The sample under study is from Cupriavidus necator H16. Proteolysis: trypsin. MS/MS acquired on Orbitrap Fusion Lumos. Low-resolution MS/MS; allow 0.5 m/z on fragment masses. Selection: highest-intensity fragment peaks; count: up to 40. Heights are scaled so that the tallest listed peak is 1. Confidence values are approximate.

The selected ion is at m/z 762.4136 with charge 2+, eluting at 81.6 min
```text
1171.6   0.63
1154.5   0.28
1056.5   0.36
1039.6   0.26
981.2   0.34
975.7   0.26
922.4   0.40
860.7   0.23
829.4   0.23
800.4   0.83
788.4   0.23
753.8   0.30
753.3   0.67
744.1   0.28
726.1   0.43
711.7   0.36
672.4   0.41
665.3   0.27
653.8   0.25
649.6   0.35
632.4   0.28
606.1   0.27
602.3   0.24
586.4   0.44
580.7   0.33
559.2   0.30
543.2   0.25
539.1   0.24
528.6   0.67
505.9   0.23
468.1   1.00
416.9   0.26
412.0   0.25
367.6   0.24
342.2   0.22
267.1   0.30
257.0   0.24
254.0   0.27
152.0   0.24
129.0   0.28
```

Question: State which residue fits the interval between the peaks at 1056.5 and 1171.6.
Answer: The gap is 115.1, which matches aspartate (D), residue mass 115.0.

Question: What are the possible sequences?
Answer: {"[Gln->pyro-Glu]-QAAVDAGKQEIALAR": 0.99}

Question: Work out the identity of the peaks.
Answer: 254.0 b3 | 342.2 y3-NH3 | 468.1 b5 | 528.6 y10^2 | 539.1 b6 | 543.2 y5 | 586.4 y11^2 | 672.4 y6 | 753.3 prec-H2O^2 | 800.4 y7 | 1056.5 y10 | 1154.5 y11-NH3 | 1171.6 y11

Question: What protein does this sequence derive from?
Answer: DctP family TRAP transporter solute-binding subunit (H16_A1328, Q0KC03), residues 266 to 280.

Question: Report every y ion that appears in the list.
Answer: y5, y6, y7, y10 and y11.

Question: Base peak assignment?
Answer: That's b5 at m/z 468.1, in other words the first 5 residues (QAAVD), charge 1+.